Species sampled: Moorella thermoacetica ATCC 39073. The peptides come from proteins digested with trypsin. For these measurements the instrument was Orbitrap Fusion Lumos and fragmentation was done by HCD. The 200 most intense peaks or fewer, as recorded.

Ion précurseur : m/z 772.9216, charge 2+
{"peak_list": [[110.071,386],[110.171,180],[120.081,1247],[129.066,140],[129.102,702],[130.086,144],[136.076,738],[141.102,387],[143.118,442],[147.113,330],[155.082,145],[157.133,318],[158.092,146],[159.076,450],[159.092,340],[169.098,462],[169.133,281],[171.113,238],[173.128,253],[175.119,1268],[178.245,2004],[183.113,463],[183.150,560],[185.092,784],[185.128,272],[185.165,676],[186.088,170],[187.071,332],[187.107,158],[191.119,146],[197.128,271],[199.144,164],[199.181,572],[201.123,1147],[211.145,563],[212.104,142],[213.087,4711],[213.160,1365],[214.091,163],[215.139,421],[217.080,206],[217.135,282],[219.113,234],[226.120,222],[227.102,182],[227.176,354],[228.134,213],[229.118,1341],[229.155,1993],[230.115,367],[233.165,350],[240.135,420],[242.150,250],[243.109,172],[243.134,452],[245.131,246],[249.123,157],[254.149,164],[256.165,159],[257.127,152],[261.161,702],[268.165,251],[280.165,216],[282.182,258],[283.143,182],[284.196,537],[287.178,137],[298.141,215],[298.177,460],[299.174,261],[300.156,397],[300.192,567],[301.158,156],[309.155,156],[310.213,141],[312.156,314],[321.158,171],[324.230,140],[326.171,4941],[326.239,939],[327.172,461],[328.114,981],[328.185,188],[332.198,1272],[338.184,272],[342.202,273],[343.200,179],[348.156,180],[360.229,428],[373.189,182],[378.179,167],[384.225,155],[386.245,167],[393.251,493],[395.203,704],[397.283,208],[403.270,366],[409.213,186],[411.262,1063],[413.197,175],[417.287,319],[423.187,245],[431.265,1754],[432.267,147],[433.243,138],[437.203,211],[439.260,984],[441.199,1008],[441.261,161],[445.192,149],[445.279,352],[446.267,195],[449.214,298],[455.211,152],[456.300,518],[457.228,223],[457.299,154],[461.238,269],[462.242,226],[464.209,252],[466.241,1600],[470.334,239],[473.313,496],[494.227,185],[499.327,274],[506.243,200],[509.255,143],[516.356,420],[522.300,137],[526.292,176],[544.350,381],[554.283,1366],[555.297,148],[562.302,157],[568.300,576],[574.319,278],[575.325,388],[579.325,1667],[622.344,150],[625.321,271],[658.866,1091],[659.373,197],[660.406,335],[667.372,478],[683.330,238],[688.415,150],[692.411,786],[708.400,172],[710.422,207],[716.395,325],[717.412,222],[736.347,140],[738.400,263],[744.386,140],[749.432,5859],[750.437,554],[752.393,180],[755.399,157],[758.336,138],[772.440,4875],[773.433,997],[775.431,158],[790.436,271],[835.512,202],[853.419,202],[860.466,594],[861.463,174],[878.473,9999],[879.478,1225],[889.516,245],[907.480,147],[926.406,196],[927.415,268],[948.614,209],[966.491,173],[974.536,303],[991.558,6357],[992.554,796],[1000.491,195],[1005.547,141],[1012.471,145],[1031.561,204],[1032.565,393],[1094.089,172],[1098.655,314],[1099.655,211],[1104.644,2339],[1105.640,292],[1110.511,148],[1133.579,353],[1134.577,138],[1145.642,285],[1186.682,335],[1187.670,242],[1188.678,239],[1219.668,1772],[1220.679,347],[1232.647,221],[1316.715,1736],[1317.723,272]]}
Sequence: LDPDLIEGLIAGYR
How sure: 0.99
Could also be: nothing close
Molecular formula: C70H113N17O22; Calculated mass: 1543.8246 Da; Bond coverage: 12 of 13; Neutral mass: 1543.829 Da; Order not fixed by the main ion series: L1-D2
Marked peaks:
internal AG: 129.066
imm(Y): 136.076
internal GL-CO: 143.118
internal IA-CO: 157.133
y1-NH3: 158.092
internal EG-CO: 159.076
internal GL: 171.113
y1: 175.119
internal DP-CO: 185.092
internal IA: 185.128
internal EG: 187.071
internal LI-CO: 199.181
a2: 201.123
internal DP: 213.087
internal DP isotope: 214.091
internal IE-CO: 215.139
internal LI: 227.176
b2: 229.118
internal IAG: 242.150
internal IE: 243.134
internal GLI: 284.196
a3: 298.177
internal IEG: 300.156
internal IEG isotope: 301.158
y2-NH3: 321.158
b3: 326.171
b3 isotope: 327.172
internal DPD: 328.114
y2: 338.184
internal DLI: 342.202
y3-NH3: 378.179
y3: 395.203
b4-H2O: 423.187
b4: 441.199
y4-NH3: 449.214
y4: 466.241
a5: 526.292
b5: 554.283
y5-NH3: 562.302
internal PDLIE: 568.300
y5: 579.325
internal PDLIEG: 625.321
y12 2+: 658.866
y12 2+ isotope: 659.373
b6: 667.372
y6: 692.411
y7: 749.432
y7 isotope: 750.437
y8-H2O: 860.466
y8-H2O isotope: 861.463
y8: 878.473
y8 isotope: 879.478
y9-NH3: 974.536
y9: 991.558
y9 isotope: 992.554
y10: 1104.644
y10 isotope: 1105.640
y11: 1219.668
y11 isotope: 1220.679
y12: 1316.715
y12 isotope: 1317.723